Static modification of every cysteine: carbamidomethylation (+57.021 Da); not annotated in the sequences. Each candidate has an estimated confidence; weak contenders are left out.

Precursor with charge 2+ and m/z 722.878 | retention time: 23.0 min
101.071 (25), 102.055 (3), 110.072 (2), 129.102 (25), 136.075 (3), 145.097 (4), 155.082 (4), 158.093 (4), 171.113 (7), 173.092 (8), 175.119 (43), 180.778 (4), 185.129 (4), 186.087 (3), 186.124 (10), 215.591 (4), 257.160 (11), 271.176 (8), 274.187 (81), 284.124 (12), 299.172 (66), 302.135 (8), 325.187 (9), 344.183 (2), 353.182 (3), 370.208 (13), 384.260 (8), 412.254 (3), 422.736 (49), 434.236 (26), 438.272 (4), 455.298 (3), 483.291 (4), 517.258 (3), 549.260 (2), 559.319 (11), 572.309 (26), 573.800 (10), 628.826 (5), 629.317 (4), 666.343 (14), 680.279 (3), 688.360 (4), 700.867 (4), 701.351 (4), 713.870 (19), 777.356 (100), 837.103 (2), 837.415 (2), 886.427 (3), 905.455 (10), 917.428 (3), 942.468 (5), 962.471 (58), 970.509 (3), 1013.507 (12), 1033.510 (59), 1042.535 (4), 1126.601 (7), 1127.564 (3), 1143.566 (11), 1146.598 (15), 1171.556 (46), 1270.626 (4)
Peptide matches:
- LGQIAGKPMDTTGR [0.90]
Modified residues: none
Formula: C60H105N19O20S
Calculated mass: 1443.7504 Da
Explained intensity: 56%
Bonds covered: 10 of 13
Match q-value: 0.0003
Source protein: Enoyl-CoA hydratase/isomerase (FRAAL4713, Q0RGN3)
Position in protein: 104-117
Protein's organism: Frankia alni
Order not shown by the fragments: P8-M9, T11-G13
Peak assignments: y1 at 175.119, y4 at 434.236, y5 at 549.260, y7 at 777.356, y8 at 905.455, y9 at 962.471, y10 at 1033.510, y10^2 at 517.258, y11 at 1146.598, y11^2 at 573.800, y13^2 at 666.343, b2 at 171.113, b3 at 299.172, b4 at 412.254, b5 at 483.291, y1-NH3 at 158.093, y12-H2O^2 at 628.826, y12-NH3^2 at 629.317, a3 at 271.176, a4 at 384.260, a5 at 455.298, IA internal at 185.129, GQ internal at 186.087, GK internal at 186.124, AGK internal at 257.160, GQIA internal at 370.208, Q immonium at 101.071
Probable second peptide in the scan: ATELADREGVEVR/2 at m/z 722.87, with b2 at 173.092, y2 at 274.187, b3 at 302.135, y5 at 559.319, y6 at 688.360, b8 at 886.427, b11 at 1171.556, b12 at 1270.626

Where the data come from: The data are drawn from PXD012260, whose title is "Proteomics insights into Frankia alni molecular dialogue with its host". The sample under study is from Frankia alni ACN14a. Sample conditions: strain: ACN14a. Peptides were produced with trypsin as the protease. MS instrument: Q Exactive.